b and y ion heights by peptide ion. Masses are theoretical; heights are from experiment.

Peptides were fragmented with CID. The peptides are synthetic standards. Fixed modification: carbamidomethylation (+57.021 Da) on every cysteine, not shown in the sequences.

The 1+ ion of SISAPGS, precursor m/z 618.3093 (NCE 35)
201.1234 20 b2
260.1241 999 y3
331.1612 60 y4
359.1925 80 b4
418.1932 90 y5
456.2453 30 b5
513.2667 90 b6

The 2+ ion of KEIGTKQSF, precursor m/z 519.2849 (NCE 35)
166.0863 400 y1
253.1183 300 y2
258.1448 100 b2
329.2001 67 b6(2+)
371.2289 266 b3
381.1768 266 y3
390.7162 166 y7(2+)
393.2294 133 b7(2+)
428.2504 999 b4
436.7455 932 b8(2+)
455.2375 500 y8(2+)
509.2718 300 y4
529.2980 200 b5
610.3195 67 y5
657.3930 366 b6
667.3409 500 y6
780.4250 699 y7
785.4516 233 b7
872.4836 200 b8
909.4677 500 y8

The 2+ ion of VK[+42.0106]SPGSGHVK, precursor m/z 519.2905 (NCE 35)
246.1812 20 y2
270.1812 480 b2
299.6634 20 b6(2+)
341.1876 10 y7(2+)
357.2133 420 b3
383.2401 20 y3
384.7036 20 y8(2+)
396.7036 30 b8(2+)
440.2616 20 y4
446.2378 70 b9(2+)
454.2660 40 b4
469.7563 170 y9(2+)
527.2936 10 y5
584.3151 50 y6
598.3195 20 b6
655.3409 30 b7
681.3679 519 y7
768.3999 999 y8
792.3999 40 b8
891.4683 90 b9

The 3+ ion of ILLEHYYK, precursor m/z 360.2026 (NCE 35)
227.1754 100 b2
305.6528 10 y4(2+)
426.7162 999 y6(2+)
473.2395 10 y3
483.2582 579 y7(2+)
610.2984 20 y4
739.3409 10 y5

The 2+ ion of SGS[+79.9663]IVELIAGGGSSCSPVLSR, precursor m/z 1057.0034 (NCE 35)
375.2350 100 y3
425.1432 20 b4
474.3035 20 y4
524.2116 60 b5
525.2559 20 y10(2+)
571.3562 100 y5
582.2773 20 y12(2+)
653.2542 40 b6
658.3882 110 y6
674.3379 20 y14(2+)
730.8799 30 y15(2+)
766.3383 30 b7
795.4012 20 y16(2+)
818.4189 140 y7
879.4223 60 b8
901.4775 20 y18(2+)
905.4509 190 y8
950.4594 70 b9
984.9766 40 y19(2+)
992.4830 200 y9
1007.4809 999 b10
1013.4874 220 y20(2+)
1049.5044 40 y10
1106.5259 180 y11
1121.5238 40 b12
1163.5474 450 y12
1208.5559 20 b13
1234.5845 599 y13
1295.5879 40 b14
1347.6686 160 y14
1455.6185 20 b15
1460.7526 90 y15
1542.6505 30 b16
1589.7952 80 y16
1688.8636 20 y17
1738.7717 20 b18
1851.8558 50 b19
1938.8878 20 b20

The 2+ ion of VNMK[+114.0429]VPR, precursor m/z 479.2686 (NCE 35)
175.1190 70 y1
214.1186 390 b2
272.1717 999 y2
307.1927 10 y4(2+)
345.1591 120 b3
371.2401 569 y3
372.7129 629 y5(2+)
429.7343 420 y6(2+)
587.2970 250 b4
613.3780 619 y4
686.3654 539 b5
744.4185 739 y5
783.4182 30 b6
858.4614 60 y6

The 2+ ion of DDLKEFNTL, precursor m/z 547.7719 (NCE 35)
231.0612 95 b2
233.1496 214 y2
344.1452 166 b3
347.1925 143 y3
431.7007 71 b7(2+)
432.7449 48 y7(2+)
472.2402 190 b4
482.2245 999 b8(2+)
490.2584 143 y8(2+)
494.2609 95 y4
601.2828 95 b5
623.3035 190 y5
748.3512 571 b6
751.3985 333 y6
862.3941 428 b7
864.4825 190 y7
963.4418 428 b8

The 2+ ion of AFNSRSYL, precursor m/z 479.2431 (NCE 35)
219.1128 310 b2
295.1652 90 y2
333.1557 50 b3
370.1903 70 y6(2+)
382.1973 70 y3
413.6957 250 b7(2+)
420.1878 30 b4
443.7245 130 y7(2+)
538.2984 60 y4
576.2889 130 b5
625.3304 220 y5
663.3209 140 b6
739.3734 999 y6
826.3842 509 b7